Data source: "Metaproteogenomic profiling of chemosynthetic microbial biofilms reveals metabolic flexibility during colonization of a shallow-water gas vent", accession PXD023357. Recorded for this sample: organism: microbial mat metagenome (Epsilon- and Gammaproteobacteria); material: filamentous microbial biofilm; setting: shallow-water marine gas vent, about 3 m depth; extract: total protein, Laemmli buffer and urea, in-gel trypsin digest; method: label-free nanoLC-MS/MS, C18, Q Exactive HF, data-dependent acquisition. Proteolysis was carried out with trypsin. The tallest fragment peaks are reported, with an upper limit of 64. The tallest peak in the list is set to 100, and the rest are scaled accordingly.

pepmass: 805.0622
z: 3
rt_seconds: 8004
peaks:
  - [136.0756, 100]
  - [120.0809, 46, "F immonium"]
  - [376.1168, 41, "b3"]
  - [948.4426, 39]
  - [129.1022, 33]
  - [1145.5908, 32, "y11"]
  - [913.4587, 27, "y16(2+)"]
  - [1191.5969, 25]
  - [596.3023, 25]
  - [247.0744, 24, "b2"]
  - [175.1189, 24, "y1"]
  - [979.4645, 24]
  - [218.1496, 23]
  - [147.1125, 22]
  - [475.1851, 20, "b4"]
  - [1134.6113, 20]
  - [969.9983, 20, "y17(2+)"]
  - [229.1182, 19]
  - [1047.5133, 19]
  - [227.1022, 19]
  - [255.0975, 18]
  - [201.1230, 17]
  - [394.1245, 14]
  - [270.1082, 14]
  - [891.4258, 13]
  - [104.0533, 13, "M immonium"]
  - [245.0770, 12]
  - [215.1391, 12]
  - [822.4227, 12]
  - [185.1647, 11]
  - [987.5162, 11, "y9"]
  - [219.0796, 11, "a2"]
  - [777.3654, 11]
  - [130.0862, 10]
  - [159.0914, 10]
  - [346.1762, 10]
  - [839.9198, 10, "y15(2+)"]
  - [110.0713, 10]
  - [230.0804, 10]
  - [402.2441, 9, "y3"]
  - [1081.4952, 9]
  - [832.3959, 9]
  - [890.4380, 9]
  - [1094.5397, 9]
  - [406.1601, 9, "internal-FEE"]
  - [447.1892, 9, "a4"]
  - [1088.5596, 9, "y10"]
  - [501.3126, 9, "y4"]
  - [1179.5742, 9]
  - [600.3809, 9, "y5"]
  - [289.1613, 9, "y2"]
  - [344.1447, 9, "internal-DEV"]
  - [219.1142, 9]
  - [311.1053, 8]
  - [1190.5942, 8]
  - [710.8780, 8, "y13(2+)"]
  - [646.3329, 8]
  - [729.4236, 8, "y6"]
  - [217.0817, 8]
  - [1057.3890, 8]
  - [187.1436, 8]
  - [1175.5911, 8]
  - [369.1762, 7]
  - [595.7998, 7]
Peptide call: MDEVIFEEFKGTGNSEVVLNR (99%)
Modifications: none
Matched intensity: 35%
Bonds covered: 15 of 20
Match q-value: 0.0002
Observed mass: 2412.165 Da
Residues whose order the peaks leave open: M1-D2, F9-K10, G13-S15